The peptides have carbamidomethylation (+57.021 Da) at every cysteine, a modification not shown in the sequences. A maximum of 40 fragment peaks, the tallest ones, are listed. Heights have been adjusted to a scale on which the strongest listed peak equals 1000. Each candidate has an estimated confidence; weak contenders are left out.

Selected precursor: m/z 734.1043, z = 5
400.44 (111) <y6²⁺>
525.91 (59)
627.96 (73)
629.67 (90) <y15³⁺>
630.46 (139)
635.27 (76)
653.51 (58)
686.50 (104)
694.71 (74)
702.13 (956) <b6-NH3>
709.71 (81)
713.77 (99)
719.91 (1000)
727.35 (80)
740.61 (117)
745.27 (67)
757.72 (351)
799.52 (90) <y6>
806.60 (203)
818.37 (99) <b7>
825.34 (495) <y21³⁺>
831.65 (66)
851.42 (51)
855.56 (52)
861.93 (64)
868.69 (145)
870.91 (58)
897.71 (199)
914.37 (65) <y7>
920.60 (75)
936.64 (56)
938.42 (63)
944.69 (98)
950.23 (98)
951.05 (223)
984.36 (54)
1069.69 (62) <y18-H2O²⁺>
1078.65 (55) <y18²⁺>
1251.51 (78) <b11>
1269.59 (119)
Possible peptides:
1) CVNGQCVCSEGFLGPDCGEVRCPNDCHNRGR: 0.60
Precursor neutral mass: 3665.485 Da

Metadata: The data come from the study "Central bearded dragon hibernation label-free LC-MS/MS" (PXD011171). Source species: Pogona vitticeps. Proteins were digested with trypsin. Instrument used: Orbitrap Fusion Lumos. Fragment tolerance: 0.5 m/z.